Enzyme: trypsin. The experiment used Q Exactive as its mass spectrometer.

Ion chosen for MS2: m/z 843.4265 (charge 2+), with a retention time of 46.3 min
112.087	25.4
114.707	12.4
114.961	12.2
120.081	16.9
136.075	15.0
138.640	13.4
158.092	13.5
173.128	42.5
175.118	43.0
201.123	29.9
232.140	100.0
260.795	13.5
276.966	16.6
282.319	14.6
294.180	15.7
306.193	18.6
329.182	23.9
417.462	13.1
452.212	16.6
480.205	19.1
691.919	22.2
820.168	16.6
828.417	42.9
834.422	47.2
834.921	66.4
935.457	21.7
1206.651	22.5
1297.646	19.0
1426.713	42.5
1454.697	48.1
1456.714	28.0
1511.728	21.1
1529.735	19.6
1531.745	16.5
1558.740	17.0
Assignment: no peptide assigned
Observed mass: 1684.838 Da